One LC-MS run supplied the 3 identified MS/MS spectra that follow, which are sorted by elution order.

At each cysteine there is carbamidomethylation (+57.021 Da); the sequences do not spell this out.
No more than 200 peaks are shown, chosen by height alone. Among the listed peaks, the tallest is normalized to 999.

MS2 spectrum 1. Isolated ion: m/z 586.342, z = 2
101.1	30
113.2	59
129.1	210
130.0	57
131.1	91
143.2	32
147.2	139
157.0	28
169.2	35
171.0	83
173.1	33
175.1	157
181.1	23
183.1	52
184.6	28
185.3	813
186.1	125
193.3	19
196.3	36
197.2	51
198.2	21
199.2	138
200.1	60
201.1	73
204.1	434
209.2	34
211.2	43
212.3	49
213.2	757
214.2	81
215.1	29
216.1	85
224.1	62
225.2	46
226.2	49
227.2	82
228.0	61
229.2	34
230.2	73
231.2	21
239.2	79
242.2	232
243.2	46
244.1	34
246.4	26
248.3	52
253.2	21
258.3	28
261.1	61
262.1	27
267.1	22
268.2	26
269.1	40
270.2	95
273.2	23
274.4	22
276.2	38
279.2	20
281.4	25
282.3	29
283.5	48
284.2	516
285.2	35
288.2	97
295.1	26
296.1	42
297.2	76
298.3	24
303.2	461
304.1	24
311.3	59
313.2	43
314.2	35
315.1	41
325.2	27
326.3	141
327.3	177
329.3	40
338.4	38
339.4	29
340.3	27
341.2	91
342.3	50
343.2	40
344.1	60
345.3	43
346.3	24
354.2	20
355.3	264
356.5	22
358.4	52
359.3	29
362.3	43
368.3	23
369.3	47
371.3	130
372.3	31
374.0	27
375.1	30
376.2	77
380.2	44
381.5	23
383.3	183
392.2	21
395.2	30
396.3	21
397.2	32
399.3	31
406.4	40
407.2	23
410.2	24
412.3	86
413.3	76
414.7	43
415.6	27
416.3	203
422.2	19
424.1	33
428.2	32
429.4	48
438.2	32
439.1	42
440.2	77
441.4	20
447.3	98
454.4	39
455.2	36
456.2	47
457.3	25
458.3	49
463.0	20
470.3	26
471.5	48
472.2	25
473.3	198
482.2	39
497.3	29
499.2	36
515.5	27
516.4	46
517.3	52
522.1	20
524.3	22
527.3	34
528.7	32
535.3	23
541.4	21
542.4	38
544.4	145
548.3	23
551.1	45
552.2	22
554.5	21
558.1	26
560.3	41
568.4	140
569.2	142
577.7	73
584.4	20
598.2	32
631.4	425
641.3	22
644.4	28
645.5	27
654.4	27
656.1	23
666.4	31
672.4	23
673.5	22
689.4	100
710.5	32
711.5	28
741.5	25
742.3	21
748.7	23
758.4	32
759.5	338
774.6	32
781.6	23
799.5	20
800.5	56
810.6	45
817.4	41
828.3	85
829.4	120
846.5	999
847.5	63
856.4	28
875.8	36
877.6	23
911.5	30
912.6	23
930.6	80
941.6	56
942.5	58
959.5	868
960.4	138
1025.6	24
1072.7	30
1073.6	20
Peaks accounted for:
175.1,y1
185.3,a2
213.2,b2
270.2,y2-H2O
288.2,y2
326.3,b3
371.3,y6-H2O++
416.3,y3
524.3,b5-NH3
541.4,b5
544.4,y4
631.4,y5
759.5,y6
829.4,y7-NH3
846.5,y7
847.5,y7 13C
941.6,y8-H2O
959.5,y8
960.4,y8 13C
Proposed sequence: VLLSQSQQIR
Estimated confidence: firm
Close rivals: none
Calculated monoisotopic mass: 1170.6721 Da
Explained intensity: 36%

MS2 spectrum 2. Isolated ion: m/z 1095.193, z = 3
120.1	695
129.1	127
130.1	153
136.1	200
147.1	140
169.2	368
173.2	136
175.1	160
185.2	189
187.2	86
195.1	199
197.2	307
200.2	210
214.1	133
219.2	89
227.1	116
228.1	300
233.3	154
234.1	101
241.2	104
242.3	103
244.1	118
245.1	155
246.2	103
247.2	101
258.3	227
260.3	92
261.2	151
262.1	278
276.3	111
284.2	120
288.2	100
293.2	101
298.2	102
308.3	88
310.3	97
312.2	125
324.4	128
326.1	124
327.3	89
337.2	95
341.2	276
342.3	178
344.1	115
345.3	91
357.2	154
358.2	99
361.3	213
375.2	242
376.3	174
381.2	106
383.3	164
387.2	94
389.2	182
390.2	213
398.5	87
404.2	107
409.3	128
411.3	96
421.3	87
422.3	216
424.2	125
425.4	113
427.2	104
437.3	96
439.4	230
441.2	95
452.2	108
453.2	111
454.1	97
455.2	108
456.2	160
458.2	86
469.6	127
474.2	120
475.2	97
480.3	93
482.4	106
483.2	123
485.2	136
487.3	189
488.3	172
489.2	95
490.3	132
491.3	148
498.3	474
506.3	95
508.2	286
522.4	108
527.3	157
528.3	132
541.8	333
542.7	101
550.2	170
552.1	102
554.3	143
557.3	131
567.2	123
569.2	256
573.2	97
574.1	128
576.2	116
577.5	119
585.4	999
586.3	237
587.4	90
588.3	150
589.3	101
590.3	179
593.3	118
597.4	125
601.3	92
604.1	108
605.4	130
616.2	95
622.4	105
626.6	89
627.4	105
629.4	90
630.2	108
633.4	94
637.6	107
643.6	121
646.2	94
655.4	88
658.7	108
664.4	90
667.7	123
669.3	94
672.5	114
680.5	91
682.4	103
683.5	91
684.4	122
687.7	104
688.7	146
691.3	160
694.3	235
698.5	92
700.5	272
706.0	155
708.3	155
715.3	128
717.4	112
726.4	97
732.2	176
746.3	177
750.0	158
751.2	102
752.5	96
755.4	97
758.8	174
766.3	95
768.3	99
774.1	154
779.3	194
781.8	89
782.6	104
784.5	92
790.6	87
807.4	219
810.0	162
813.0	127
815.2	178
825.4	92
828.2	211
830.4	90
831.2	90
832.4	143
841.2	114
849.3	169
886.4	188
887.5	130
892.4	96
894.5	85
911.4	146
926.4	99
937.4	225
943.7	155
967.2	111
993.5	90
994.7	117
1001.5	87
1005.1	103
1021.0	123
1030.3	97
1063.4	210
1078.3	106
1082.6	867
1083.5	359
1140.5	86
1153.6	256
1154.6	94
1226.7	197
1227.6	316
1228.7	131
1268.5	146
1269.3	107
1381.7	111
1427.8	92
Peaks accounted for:
120.1,imm(F)
129.1,y1-H2O
136.1,imm(Y)
147.1,y1
389.2,y3
488.3,y4
490.3,b4-H2O
491.3,b4-NH3
508.2,b4
541.8,y10++
585.4,y5
586.3,y5 13C
622.4,b5
886.4,y8
887.5,y8 13C
1082.6,y10
1083.5,y10 13C
1140.5,b9-NH3
1153.6,y11
1154.6,y11 13C
1268.5,b10-H2O or y12
1381.7,y13
Proposed sequence: VFNFNDEQYEEFINLLDAPVADDPVIEK
Estimated confidence: good
Close rivals: none
Calculated monoisotopic mass: 3282.5609 Da
Explained intensity: 20%

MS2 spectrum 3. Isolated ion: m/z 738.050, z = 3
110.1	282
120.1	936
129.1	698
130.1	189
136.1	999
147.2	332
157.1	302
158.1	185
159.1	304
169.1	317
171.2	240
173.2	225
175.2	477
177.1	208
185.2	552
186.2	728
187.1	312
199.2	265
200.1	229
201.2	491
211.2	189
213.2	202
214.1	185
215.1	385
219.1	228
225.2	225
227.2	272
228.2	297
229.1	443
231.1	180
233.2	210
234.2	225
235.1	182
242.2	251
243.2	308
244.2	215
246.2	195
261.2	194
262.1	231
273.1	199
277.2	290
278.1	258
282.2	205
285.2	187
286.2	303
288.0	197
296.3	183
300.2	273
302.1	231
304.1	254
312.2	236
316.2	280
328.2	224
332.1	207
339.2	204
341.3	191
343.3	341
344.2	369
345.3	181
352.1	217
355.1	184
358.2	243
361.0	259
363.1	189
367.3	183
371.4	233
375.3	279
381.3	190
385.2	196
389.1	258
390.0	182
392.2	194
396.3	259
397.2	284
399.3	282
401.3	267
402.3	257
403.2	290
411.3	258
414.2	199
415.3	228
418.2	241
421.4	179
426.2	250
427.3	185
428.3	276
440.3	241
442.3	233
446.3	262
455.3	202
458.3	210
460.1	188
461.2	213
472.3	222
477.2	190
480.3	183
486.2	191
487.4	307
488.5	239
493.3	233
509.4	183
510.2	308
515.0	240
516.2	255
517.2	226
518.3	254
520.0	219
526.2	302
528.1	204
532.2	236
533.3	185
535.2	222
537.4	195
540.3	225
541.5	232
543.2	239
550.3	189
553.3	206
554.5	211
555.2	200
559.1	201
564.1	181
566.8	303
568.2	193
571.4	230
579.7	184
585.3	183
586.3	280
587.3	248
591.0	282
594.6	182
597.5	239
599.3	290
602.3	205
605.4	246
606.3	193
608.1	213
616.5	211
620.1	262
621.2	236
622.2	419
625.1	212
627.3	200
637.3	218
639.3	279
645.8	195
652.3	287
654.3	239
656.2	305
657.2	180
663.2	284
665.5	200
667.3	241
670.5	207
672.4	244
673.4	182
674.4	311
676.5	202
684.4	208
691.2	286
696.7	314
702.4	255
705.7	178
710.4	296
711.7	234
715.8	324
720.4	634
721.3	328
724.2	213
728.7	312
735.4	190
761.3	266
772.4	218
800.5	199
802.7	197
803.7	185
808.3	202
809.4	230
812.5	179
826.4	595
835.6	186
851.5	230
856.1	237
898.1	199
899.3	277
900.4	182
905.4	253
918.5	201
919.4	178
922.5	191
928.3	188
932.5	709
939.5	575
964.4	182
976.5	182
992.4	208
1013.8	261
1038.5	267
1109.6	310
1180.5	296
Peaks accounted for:
110.1,imm(H)
136.1,imm(Y)
175.2,y1
186.2,b2
332.1,b3-NH3
518.3,y4
591.0,y11++
622.2,y18+++
637.3,b13++ or y5-H2O
691.2,b7
772.4,b8-H2O
826.4,y7
932.5,y18++
939.5,y8
1109.6,y10
Proposed sequence: ANYGGLDVEIAAVIGNHETLR
Estimated confidence: firm
Close rivals: none
Calculated monoisotopic mass: 2211.1284 Da
Explained intensity: 13%

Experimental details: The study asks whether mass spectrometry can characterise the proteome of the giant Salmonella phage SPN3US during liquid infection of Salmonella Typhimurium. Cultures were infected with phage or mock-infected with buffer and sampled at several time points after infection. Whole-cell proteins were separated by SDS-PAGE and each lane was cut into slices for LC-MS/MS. Proteolysis: trypsin. Instrument: Orbitrap Fusion Lumos. Expect fragment mass errors of up to 0.5 m/z.